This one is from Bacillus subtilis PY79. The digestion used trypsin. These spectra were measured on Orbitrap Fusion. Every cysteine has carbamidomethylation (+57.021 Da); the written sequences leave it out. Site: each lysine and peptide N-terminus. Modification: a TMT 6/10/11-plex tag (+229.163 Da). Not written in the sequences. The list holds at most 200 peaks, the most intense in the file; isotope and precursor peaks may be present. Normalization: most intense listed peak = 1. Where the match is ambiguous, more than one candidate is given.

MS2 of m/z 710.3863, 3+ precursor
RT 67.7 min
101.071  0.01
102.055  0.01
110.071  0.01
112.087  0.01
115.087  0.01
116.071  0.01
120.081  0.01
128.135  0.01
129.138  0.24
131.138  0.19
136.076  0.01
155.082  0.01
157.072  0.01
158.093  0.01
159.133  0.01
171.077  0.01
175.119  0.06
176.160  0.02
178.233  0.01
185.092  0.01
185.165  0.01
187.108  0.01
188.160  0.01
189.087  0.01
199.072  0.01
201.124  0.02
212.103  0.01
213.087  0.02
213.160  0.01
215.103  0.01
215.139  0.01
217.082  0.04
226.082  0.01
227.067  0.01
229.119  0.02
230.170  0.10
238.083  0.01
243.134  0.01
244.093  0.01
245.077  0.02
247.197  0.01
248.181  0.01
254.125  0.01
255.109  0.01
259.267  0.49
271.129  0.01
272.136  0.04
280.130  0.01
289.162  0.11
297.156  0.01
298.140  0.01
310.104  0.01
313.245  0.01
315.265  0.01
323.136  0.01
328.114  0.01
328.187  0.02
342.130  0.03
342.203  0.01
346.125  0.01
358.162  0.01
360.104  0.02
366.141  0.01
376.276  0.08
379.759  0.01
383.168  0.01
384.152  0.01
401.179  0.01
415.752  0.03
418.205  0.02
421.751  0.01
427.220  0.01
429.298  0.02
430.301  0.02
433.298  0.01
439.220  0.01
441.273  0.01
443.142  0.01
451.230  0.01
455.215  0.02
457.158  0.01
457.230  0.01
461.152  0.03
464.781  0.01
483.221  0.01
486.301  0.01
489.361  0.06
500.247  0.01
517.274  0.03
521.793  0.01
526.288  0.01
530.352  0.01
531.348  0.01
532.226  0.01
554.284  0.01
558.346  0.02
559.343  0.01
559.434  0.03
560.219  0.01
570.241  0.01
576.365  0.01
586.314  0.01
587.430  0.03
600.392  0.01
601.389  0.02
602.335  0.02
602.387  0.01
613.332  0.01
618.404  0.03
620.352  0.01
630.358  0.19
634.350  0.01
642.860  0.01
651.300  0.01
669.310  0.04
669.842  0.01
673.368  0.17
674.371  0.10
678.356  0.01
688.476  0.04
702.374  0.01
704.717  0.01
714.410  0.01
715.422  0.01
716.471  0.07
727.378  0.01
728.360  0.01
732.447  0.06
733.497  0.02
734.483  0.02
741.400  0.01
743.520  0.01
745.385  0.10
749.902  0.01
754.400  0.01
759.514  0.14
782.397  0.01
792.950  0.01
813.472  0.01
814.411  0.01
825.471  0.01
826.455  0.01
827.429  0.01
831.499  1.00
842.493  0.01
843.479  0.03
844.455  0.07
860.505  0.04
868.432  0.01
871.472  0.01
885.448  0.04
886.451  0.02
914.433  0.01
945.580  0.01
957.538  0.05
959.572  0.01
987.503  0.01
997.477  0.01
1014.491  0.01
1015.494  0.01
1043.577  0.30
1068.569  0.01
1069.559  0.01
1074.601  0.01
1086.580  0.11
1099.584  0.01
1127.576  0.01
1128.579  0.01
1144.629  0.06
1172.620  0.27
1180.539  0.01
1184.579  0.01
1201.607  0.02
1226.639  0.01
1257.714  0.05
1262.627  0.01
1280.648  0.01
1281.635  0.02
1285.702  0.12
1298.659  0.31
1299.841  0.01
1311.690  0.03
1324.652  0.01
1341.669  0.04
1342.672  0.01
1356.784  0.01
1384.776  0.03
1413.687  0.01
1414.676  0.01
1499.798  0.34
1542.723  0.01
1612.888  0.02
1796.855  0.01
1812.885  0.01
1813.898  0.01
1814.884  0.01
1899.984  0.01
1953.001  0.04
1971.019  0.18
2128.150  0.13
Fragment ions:
175.12: y1
289.16: y2
418.21: y3
517.27: y4
630.36: y5
745.39: y6
844.46: y7
957.54: y8
1086.58: y9
1201.61: y10
1298.66: y11
1413.69: y12
1542.72: y13
587.43: b1
716.47: b2
831.50: b3
464.78: b4++
1043.58: b5
1172.62: b6
1285.70: b7
1384.78: b8
1499.80: b9
1612.89: b10
158.09: y1-NH3
272.14: y2-NH3
401.18: y3-NH3
500.25: y4-NH3
613.33: y5-NH3
727.38: y6-H2O
728.36: y6-NH3
827.43: y7-NH3
1068.57: y9-H2O
1069.56: y9-NH3
1184.58: y10-NH3
1280.65: y11-H2O
1281.64: y11-NH3
634.35: b7-H2O++
741.40: b9-H2O++
559.43: a1
688.48: a2
1144.63: a6
1257.71: a7
1356.78: a8
704.72: p-NH3+++
185.09: internal DP-CO
185.17: internal LV-CO
187.11: internal VD-CO
201.12: internal DI-CO
213.09: internal DP
213.16: internal LV
215.10: internal VD
215.14: internal EL-CO
217.08: internal ED-CO
226.08: internal EN-H2O
227.07: internal ED-H2O
229.12: internal DI
243.13: internal EL
244.09: internal EN
245.08: internal ED
328.11: internal DPD
328.19: internal LVD
342.13: internal EDP
342.20: internal ELV
358.16: internal DEL
441.27: internal LVDI
455.22: internal PDEL
457.16: internal EDPD
457.23: internal DELV
554.28: internal PDELV
669.31: internal PDELVD
102.06: imm. E
112.09: imm. R-NH3
230.17: intact tag
128.14: reporter
129.14: reporter
131.14: reporter
Plausible peptides:
- KEDPDELVDIVENR	0.99
Modifications: only the fixed ones; Elemental formula: C86[13C]8H155N21[15N]2O32; Intensity explained: 64%; Bonds covered: 13 of 13; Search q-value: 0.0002; Species: Bacillus subtilis; Measured neutral mass: 2128.137 Da; Order not shown by the fragments: none